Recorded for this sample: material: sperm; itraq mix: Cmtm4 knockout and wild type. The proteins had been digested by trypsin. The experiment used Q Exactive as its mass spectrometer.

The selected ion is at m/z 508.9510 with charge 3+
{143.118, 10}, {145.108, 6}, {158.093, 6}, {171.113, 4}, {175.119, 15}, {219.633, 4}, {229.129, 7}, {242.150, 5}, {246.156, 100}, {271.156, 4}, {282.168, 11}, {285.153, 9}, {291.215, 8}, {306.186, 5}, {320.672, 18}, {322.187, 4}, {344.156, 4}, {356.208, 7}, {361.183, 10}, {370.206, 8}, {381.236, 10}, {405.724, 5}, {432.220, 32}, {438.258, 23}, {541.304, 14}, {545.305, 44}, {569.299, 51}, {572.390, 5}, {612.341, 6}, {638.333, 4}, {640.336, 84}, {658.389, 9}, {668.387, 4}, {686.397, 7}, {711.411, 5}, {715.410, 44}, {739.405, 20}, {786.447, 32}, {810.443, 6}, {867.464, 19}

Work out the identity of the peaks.
175.119 y1 +R; 246.156 y2 +A; 361.183 y3 +D; 432.220 y4 +A; 545.305 y5 +L; 658.389 y6 +L; 715.410 y7 +G; 786.447 y8 +A; 282.168 b1 +(itraq4)-H; 381.236 b2 +V; 438.258 b3 +G; 219.633 b3^2; 569.299 b4 +M; 285.153 b4^2; 640.336 b5 +A; 320.672 b5^2; 739.405 b6 +V; 370.206 b6^2; 810.443 b7 +A; 405.724 b7^2; 867.464 b8 +G; 158.093 y1-17; 229.129 y2-17; 344.156 y3-17; 541.304 a4; 612.341 a5; 711.411 a6; 143.118 int AV-28; 171.113 int AV; 242.150 int AVA; 145.108 cleaved tag

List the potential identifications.
  (itraq4)-HVGMAVAGLLADAR, very strong, 99%